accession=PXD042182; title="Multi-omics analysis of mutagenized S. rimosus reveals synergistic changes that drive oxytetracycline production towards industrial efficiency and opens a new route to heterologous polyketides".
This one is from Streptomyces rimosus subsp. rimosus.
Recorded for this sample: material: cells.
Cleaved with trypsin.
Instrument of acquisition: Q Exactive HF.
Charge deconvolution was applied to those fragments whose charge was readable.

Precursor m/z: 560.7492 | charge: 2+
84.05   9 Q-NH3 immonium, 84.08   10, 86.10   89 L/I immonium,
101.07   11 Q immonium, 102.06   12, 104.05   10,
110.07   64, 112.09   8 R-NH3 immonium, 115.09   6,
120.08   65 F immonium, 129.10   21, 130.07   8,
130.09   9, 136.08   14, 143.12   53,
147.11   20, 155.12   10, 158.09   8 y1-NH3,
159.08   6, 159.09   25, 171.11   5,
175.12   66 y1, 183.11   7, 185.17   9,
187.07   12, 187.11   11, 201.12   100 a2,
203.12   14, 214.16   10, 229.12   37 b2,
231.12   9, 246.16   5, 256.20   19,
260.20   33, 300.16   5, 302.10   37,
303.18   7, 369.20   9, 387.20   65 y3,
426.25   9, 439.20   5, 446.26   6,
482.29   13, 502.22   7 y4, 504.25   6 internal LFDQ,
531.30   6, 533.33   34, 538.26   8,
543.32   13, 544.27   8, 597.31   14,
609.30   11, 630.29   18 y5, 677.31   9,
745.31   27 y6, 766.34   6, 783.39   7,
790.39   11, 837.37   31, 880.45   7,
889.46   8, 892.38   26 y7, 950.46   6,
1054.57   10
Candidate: DLFDQDPDR
Probability correct: 0.99
Competing matches: none found
Modified residues: none; Calculated mass: 1119.4833 Da; Protein: Glucose-6-phosphate isomerase (pgi, A0ABY3Z9F7); Location: 31-39; Measured neutral mass: 1119.484 Da; Residues whose order the peaks leave open: D1-L2, P7-D8